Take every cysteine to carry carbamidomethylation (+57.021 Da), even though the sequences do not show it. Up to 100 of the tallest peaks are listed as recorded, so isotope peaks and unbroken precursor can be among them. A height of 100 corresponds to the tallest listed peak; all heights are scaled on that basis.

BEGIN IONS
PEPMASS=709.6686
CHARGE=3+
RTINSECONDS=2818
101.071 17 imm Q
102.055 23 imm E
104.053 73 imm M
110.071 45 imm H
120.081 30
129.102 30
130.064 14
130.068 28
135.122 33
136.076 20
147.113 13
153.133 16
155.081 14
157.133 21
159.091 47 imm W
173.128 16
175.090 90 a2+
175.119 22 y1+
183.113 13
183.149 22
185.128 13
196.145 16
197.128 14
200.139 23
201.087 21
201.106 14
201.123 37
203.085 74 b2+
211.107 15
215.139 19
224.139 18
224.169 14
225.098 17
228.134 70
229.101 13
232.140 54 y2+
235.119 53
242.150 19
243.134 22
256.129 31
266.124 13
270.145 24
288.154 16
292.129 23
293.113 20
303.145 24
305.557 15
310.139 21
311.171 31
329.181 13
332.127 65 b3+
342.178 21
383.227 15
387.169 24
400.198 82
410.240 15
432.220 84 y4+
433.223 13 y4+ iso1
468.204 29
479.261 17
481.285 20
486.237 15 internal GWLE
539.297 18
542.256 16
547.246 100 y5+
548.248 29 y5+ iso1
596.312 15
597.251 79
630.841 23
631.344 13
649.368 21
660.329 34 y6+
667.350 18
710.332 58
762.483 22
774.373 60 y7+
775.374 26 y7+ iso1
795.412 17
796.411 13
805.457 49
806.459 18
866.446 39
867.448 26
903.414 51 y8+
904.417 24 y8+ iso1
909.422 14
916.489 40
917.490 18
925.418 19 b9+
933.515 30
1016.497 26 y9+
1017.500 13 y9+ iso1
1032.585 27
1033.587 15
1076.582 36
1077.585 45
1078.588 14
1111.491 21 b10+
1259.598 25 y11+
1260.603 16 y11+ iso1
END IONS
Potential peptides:
* MAELASHQGWLENIDAEGR [99%]
Chemical formula: C90H139N27O31S
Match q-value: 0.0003
Species: Mus musculus
Cleavage: one end was not made by the enzyme
Stretches of unproven order: M1-A2, L4-Q8, A16-E17

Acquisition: Taxon: Mus musculus. Recorded for this sample: treatment: pulsed SILAC heavy lysine diet. Cleavage enzyme: trypsin. The fragments were produced by HCD.